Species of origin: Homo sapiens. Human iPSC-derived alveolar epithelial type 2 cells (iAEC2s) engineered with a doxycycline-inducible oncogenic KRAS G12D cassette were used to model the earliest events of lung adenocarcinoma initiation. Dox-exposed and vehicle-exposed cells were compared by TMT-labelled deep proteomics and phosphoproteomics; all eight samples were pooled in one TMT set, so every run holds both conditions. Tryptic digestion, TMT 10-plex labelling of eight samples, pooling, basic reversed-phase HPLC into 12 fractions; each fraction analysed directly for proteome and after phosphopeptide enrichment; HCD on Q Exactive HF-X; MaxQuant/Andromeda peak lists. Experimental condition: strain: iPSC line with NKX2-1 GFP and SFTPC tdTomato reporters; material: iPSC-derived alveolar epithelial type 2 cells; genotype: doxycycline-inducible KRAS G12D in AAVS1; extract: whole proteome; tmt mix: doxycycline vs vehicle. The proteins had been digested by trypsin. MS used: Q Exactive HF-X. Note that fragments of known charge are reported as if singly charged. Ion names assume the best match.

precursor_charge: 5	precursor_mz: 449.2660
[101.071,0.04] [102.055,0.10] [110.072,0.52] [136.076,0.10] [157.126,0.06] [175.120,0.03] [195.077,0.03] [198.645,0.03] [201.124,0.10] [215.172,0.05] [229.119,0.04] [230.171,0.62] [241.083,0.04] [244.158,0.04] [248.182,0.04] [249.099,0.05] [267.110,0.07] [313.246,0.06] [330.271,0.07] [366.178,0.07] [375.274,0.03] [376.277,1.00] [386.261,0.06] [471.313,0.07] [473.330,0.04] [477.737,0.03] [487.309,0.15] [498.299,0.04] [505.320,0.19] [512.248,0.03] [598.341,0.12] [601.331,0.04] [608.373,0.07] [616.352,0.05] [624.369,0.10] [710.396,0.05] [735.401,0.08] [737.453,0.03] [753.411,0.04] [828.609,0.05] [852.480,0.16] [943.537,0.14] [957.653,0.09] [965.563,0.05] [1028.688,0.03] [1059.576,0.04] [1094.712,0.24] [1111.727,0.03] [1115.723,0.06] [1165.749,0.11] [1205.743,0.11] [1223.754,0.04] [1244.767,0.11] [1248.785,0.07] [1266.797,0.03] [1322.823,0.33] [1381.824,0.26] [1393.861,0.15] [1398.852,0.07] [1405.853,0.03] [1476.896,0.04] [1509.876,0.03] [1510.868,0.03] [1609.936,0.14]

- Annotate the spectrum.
  y(1) +K(tmt) (376.277), y(2) +E (505.320), b(2) +VE (229.119), b(3) +H (366.178), b(5) +EK(tmt) (852.480), b(6) +L (965.563), b(7) +K(tmt) (1322.823), b(8) +A (1393.861), b(10) +TD (1609.936), y(2)-H2O (487.309), y(2)-H2O++ (244.158), y(3)-NH3 (616.352), b(9)-H2O (1476.896), a(2) (201.124), int. EH-H2O (249.099), int. EH (267.110), int. HEK(tmt) (624.369), int. HEK(tmt)L (737.453), int. EHEK(tmt) (753.411), int. K(tmt)LK(tmt) (828.609), int. EK(tmt)LK(tmt) (957.653), imm. Q (101.071), imm. E (102.055), imm. H (110.072), tag ion (230.171)

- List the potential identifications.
  VEHEK(tmt)LK(tmt)ATDQEK(tmt) [very strong, 99%]

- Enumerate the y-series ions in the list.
  y1 and y2.

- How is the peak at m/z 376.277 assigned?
  m/z 376.277 = y(1); the last residue (K), charge 1+.

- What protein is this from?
  Kinesin-1 heavy chain (KIF5B, P33176), residues 749 to 761.

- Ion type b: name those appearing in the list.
  b2, b3, b5, b6, b7, b8 and b10.